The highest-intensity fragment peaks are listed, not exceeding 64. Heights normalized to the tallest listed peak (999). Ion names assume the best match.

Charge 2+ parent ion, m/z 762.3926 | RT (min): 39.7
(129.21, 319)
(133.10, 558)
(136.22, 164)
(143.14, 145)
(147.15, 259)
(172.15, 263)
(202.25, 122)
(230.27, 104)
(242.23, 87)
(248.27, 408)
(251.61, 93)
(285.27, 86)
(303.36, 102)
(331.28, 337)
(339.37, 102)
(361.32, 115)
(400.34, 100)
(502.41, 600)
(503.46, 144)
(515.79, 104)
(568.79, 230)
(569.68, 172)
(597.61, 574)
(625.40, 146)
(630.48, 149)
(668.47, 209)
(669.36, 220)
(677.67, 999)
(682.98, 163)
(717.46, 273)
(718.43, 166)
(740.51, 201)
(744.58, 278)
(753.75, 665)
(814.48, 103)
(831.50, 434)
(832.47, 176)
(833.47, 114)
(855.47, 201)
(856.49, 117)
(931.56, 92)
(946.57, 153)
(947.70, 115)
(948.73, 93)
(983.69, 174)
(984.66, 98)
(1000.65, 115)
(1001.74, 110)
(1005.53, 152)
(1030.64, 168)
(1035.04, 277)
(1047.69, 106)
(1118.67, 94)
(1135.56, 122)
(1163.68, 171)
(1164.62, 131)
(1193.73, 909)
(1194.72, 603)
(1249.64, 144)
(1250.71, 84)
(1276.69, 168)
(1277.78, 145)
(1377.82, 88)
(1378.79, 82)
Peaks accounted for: 147.15 (y1 +K), 248.27 (y2 +T), 361.32 (y3 +L), 740.51 (y6 +ESY), 855.47 (y7 +D), 983.69 (y8 +K), 1193.73 (y10 +PL), 597.61 (y10^2), 677.67 (y11^2 +C[Carbamidomethyl]), 331.28 (b3 +GLC[Carbamidomethyl]), 669.36 (b6 +PLK), 1000.65 (b9 +DES), 1163.68 (b10 +Y), 1276.69 (b11 +L), 1377.82 (b12 +T), 129.21 (y1-H2O), 230.27 (y2-H2O), 143.14 (a2), 303.36 (a3), 400.34 (a4), 753.75 (parent-H2O^2), 136.22 (Imm-Y), 856.49 (y7+i), 984.66 (y8+i), 1164.62 (b10+i), 1194.72 (y10+i), 1277.78 (b11+i), 1378.79 (b12+i)
Proposed peptides:
- GLC[Carbamidomethyl]PLKDESYLTK	confident
Calculated monoisotopic mass: 1522.7701 Da
Precursor mass error: +0.3 ppm
Measured neutral mass: 1522.771 Da
Order taken from the database: G1-L2, P4-L5, E8-S9

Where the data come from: Taxonomy: Arabidopsis thaliana. The sample: material: seedlings; time: 10 days old. Protease: trypsin. Spectra from Orbitrap Fusion. Fragment masses are of low resolution, good to about 0.5 m/z.